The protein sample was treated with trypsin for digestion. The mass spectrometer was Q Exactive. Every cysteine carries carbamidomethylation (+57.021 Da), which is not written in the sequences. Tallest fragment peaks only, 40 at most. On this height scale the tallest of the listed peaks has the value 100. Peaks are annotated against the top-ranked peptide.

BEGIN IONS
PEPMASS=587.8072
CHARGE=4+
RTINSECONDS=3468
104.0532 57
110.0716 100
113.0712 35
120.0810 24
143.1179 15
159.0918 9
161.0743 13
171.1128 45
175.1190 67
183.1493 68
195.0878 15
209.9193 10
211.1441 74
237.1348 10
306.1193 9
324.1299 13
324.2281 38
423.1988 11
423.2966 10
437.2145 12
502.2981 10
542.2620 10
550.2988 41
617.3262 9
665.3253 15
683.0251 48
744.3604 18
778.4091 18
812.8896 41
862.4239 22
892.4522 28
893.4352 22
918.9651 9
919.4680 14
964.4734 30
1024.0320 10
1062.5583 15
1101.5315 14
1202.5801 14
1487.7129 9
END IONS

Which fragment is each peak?
imm M = 104.0532 | imm H = 110.0716 | imm F = 120.0810 | a2 = 143.1179 | b2 = 171.1128 | y1 = 175.1190 | int. PL-CO = 183.1493 | int. HG = 195.0878 | int. PL = 211.1441 | int. VH = 237.1348 | int. HGE-H2O = 306.1193 | int. HGE = 324.1299 | int. PLL = 324.2281 | int. VHGE = 423.1988 | int. PLLV = 423.2966 | y3 = 437.2145 | y14^3 = 542.2620 | y4 = 550.2988 | y5 = 665.3253 | y18^3 = 683.0251 | y13^2 = 744.3604 | y6 = 778.4091 | y14^2 = 812.8896 | y15^2 = 862.4239 | y7 = 893.4352 | y16^2 = 918.9651 | y16^2 13C = 919.4680 | y8 = 964.4734 | y18^2 = 1024.0320 | y9 = 1101.5315 | y10 = 1202.5801 | y13 = 1487.7129

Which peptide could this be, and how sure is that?
IGMPLLVHGEVTHADIDIFDR 99%

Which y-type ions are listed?
y1, y3, y4, y5, y6, y7, y8, y9, y10, y13, y14, y15, y16 and y18.

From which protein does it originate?
Dihydroorotase (pyrC, Q8X8N8), residues 133 to 153.